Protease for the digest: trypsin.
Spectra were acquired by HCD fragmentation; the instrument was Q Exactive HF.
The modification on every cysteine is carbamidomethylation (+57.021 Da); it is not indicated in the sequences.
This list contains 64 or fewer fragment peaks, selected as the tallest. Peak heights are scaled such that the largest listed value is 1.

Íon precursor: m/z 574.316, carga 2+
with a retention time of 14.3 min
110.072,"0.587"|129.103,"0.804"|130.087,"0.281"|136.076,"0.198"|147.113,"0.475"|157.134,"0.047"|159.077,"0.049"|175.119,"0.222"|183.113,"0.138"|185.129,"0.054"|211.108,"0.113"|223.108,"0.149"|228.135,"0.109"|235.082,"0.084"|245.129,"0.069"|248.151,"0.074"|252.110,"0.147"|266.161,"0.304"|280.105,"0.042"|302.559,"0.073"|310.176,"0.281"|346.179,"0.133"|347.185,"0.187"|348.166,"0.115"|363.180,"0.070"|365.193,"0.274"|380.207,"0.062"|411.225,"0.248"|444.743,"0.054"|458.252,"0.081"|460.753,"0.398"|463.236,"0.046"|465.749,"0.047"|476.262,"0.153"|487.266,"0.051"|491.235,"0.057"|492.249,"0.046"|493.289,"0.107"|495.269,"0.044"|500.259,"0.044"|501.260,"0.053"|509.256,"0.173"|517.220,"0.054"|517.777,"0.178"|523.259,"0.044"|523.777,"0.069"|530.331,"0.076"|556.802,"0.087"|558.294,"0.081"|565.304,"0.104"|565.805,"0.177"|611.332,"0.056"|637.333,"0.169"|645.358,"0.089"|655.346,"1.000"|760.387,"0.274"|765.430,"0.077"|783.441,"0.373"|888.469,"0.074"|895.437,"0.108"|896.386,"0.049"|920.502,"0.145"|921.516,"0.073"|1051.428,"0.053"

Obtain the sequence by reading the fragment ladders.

Precursor neutral mass is 1146.617 Da (m/z 574.316, charge state 2+).

The y series goes from the C-terminus, and its starting value is water plus a proton (19.018):
y1 147.113: +128.095 = K
y2 310.176: +163.063 = Y
y3 411.225: +101.049 = T
y4 558.294: +147.069 = F
y5 655.346: +97.052 = P
y6 783.441: +128.095 = K
y7 920.502: +137.061 = H
From the final y ion to the full peptide (MH+): 227.12 = possibly A + R, or L/I + N, or Q + V

b-ion ladder, read starting at the N-terminus, from a single proton (1.007):
b2 228.135: +227.128 = possibly A + R, or L/I + N, or Q + V
b3 365.193: +137.058 = H
b4 493.289: +128.096 = K

Together the steps give <227.128>HKPFTYK, with each open stretch written as its mass.

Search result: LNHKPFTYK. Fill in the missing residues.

LN weighs 227.127, for the gap of 227.128.
Total: 1146.619 Da calculated, 1146.617 Da from the precursor.

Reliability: 99%
Identified fragments:
147.113,y(1) +K
310.176,y(2) +Y
411.225,y(3) +T
558.294,y(4) +F
655.346,y(5) +P
783.441,y(6) +K
920.502,y(7) +H
460.753,y(7)²⁺
517.777,y(8)²⁺ +N
228.135,b(2) +LN
365.193,b(3) +H
493.289,b(4) +K
501.260,b(8)²⁺
129.103,y(1)-H2O
130.087,y(1)-NH3
637.333,y(5)-H2O
765.430,y(6)-H2O
211.108,b(2)-NH3
347.185,b(3)-H2O
348.166,b(3)-NH3
476.262,b(4)-NH3
565.805,parent-NH3²⁺
245.129,internal-PF
252.110,internal-NH
266.161,internal-HK
346.179,internal-PFT
380.207,internal-NHK
110.072,imm H
136.076,imm Y